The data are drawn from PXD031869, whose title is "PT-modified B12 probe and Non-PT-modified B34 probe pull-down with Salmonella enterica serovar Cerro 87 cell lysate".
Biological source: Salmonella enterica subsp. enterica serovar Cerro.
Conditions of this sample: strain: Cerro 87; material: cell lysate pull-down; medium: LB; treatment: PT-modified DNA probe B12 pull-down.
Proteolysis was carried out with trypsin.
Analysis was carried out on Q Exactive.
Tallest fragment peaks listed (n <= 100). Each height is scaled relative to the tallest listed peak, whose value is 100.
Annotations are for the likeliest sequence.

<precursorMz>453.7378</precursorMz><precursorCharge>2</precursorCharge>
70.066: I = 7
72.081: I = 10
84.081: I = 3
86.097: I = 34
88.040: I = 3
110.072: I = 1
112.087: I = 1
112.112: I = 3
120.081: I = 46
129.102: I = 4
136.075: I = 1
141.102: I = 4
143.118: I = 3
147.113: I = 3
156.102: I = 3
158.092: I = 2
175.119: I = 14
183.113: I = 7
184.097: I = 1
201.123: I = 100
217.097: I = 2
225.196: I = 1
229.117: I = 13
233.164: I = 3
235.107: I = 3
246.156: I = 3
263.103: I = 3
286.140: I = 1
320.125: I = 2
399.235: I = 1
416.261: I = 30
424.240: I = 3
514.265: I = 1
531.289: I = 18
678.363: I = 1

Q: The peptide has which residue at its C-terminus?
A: Arginine (R)

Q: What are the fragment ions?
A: y1 (175.12) | y2 (246.16) | y4 (416.26) | y5 (531.29) | y6 (678.36) | b2 (229.12) | y1-17 (158.09) | y4-17 (399.24) | y5-17 (514.27) | a1 (88.04) | a2 (201.12) | internal FD-28 (235.11) | internal FD (263.10) | internal DGL (286.14) | internal FDG (320.13) | imm(L/I) (86.10) | imm(R-17) (112.09) | imm(F) (120.08)

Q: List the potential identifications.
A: DLFDGLAR
Match probability: 0.99
Other contenders: none in contention

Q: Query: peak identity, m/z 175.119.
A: The signal at m/z 175.119 is annotated y1: the last residue (R), charge 1+.

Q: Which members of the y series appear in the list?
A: y1, y2, y4, y5 and y6.

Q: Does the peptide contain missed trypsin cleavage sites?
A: None.

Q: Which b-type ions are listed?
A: b2.